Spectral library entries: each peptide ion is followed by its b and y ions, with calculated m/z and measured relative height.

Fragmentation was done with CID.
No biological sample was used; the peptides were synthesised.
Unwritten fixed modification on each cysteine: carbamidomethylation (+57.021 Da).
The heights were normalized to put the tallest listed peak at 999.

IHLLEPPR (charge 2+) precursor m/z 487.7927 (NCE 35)
175.119 11 y1
239.163 1 b4++
251.150 535 b2
272.172 3 y2
352.211 5 b6++
362.721 2 y6++
364.234 408 b3
369.224 361 y3
400.737 1 b7++
431.251 398 y7++
477.318 102 b4
498.267 134 y4
606.361 272 b5
611.351 444 y5
703.414 4 b6
724.435 999 y6
800.466 3 b7
861.494 4 y7

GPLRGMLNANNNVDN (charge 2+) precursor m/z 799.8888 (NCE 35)
248.088 13 y2
268.166 7 b3
347.156 8 y3
420.231 5 b8++
424.267 35 b4
461.199 24 y4
481.288 13 b5
569.793 77 b11++
575.242 48 y5
612.329 122 b6
626.814 126 b12++
666.310 11 y12++
676.349 427 b13++
689.285 100 y6
722.852 31 y13++
725.413 525 b7
733.862 999 b14++
760.322 139 y7
771.378 48 y14++
839.456 166 b8
874.365 122 y8
910.493 167 b9
987.449 55 y9
1024.536 105 b10
1118.490 4 y10
1138.579 84 b11
1175.511 26 y11
1252.621 46 b12
1331.612 7 y12
1351.690 41 b13

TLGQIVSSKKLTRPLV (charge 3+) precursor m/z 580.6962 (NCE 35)
215.139 59 b2
231.170 1 y2
272.160 9 b3
293.190 1 y5++
328.223 10 y3
349.732 2 y6++
400.219 15 b4
413.779 13 y7++
477.827 6 y8++
484.324 15 y4
513.303 27 b5
521.343 21 y9++
521.816 21 b10++
564.859 56 y10++
585.372 14 y5
612.372 9 b6
614.393 86 y11++
670.935 189 y12++
698.456 52 y6
699.404 23 b7
706.933 8 b13++
734.964 115 y13++
755.459 53 b14++
763.475 999 y14++
786.436 5 b8
812.001 42 b15++
820.017 48 y15++
826.551 20 y7
914.531 6 b9
954.646 1 y8
1041.678 1 y9
1042.625 4 b10
1128.710 3 y10
1155.710 1 b11
1227.778 1 y11
1340.862 1 y12